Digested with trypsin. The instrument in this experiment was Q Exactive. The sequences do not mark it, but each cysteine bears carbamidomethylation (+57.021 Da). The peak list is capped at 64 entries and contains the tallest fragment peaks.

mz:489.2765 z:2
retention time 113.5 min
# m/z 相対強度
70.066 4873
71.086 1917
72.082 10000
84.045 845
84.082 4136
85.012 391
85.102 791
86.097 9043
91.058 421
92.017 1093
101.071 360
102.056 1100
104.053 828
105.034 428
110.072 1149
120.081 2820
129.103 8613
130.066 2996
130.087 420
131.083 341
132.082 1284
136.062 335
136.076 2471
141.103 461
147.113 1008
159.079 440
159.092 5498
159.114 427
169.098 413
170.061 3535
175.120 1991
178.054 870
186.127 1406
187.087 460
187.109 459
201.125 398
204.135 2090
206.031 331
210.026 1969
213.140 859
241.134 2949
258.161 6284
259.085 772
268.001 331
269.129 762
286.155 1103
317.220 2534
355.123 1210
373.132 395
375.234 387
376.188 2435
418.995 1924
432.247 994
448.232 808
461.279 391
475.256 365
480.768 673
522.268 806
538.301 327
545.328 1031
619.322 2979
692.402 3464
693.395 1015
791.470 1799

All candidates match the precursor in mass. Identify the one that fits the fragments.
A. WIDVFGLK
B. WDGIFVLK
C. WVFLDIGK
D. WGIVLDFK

C

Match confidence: firm
Labelled peaks:
m/z 147.113: y1
m/z 204.135: y2
m/z 317.220: y3
m/z 432.247: y4
m/z 545.328: y5
m/z 692.402: y6
m/z 791.470: y7
m/z 286.155: b2
m/z 129.103: y1-H2O
m/z 130.087: y1-NH3
m/z 187.109: y2-NH3
m/z 258.161: a2
m/z 480.768: p-NH3++
m/z 376.188: internal FLD
m/z 475.256: internal VFLD
m/z 72.082: imm(V)
m/z 84.082: imm(K-NH3)
m/z 86.097: imm(L/I)
m/z 120.081: imm(F)
m/z 159.092: imm(W)